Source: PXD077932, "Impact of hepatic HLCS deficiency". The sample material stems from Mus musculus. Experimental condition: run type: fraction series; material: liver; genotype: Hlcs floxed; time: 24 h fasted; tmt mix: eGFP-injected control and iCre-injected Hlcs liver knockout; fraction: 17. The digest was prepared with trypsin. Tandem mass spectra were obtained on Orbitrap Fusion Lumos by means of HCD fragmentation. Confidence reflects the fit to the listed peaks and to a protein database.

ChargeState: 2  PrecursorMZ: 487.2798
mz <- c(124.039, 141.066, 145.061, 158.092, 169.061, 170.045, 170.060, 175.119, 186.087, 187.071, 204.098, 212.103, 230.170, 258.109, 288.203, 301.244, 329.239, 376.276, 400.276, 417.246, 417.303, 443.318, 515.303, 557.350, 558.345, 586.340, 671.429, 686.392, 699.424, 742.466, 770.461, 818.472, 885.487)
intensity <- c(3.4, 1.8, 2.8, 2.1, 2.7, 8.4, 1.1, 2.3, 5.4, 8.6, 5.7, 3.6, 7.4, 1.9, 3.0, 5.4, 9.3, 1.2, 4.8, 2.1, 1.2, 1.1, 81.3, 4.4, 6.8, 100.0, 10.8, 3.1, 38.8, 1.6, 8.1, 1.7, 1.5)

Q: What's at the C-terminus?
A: A, alanine.

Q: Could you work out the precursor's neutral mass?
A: It is 972.545 Da, since (m/z − 1.00728) × 2 gives that value.

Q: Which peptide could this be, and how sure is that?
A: [TMT6plex]-VADALANA
Confidence: confident

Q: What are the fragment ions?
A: 204.10: y2+, 329.24: b1+, 400.28: b2+, 515.30: b3+, 586.34: b4+, 699.42: b5+, 770.46: b6+, 186.09: y2-H2O+, 187.07: y2-NH3+, 258.11: y3-NH3+, 301.24: a1+, 558.35: a4+, 671.43: a5+, 742.47: a6+, 230.17: intact tag

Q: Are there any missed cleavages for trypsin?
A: No site was missed.

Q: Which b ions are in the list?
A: b1, b2, b3, b4, b5 and b6.

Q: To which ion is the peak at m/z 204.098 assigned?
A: m/z 204.098: y2+, the last 2 residues (NA), charge 1+.

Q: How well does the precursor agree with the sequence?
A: Calc. m/z 487.2794, error +0.8 ppm.